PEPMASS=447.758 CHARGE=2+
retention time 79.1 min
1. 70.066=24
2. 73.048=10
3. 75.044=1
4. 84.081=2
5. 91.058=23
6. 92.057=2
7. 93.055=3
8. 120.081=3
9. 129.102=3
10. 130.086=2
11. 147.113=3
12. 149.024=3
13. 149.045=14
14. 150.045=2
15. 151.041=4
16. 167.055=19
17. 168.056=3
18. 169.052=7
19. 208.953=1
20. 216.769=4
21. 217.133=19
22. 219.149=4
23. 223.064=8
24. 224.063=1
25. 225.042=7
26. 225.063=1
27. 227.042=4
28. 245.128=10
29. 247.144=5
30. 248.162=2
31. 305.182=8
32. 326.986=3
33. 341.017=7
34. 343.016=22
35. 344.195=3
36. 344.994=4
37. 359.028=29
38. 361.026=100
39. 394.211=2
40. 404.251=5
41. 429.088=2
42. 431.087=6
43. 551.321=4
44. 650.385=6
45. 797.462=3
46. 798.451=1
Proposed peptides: {"PFVFVGTK": "98%"}
Modified residues: none; Residues whose order the peaks leave open: none
Matched peaks: 147.11 is y1 +K | 248.16 is y2 +T | 305.18 is y3 +G | 404.25 is y4 +V | 551.32 is y5 +F | 650.39 is y6 +V | 797.46 is y7 +F | 245.13 is b2 +PF | 344.20 is b3 +V | 129.10 is y1-H2O | 130.09 is y1-NH3 | 217.13 is a2 | 394.21 is FVF internal | 70.07 is immonium P | 84.08 is immonium K-NH3 | 120.08 is immonium F

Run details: Organism(s): Mus musculus. Enzyme: trypsin. Instrument: Q Exactive HF-X, HCD.